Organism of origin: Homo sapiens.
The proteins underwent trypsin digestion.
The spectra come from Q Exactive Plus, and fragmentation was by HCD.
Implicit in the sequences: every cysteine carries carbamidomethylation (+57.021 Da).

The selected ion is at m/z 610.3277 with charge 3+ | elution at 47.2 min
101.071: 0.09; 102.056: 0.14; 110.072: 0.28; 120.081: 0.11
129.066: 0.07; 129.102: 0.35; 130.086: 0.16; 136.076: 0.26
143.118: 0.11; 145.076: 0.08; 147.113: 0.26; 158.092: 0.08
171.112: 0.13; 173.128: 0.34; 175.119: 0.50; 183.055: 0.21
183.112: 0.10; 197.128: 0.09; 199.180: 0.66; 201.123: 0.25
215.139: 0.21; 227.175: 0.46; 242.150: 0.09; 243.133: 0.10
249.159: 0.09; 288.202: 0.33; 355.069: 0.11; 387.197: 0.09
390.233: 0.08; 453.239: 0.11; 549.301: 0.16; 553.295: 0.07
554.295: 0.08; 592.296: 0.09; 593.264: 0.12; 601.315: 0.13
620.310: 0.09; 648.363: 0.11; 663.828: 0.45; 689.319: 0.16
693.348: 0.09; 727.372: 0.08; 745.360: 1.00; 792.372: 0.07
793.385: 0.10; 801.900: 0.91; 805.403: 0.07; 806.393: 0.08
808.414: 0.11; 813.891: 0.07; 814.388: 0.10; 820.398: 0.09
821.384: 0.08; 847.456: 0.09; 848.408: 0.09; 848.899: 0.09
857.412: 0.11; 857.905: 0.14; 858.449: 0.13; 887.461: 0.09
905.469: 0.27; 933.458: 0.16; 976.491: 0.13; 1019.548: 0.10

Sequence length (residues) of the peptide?
Residue count: 16.

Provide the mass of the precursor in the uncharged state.
A neutral mass of 1827.961 Da follows from (m/z − 1.00728) × 3.

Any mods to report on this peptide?
No reportable modification.

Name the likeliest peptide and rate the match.
LLIYSNNQRPSGVPDR
Est. probability: 99%

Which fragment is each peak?
101.071 immonium Q | 136.076 immonium Y | 158.092 y1-17 | 175.119 y1 | 197.128 internal VP | 199.180 a2 | 227.175 b2 | 387.197 y3 | 620.310 y11(2+) | 663.828 y12(2+) | 727.372 y7 | 745.360 y13(2+) | 793.385 y14-17(2+) | 801.900 y14(2+) | 858.449 y15(2+)

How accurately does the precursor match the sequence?
Expected m/z 610.3270; deviation +1.2 ppm.

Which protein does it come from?
Immunoglobulin lambda variable 1-44 (IGLV1-44, P01699), residues 66 to 81; the same sequence is also encoded elsewhere (other genes: 1).

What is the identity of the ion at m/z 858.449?
At m/z 858.449 the ion is y15(2+), which denotes the last 15 residues (LIYSNNQRPSGVPDR), charge 2+.

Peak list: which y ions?
y1, y3, y7, y11, y12, y13, y14 and y15.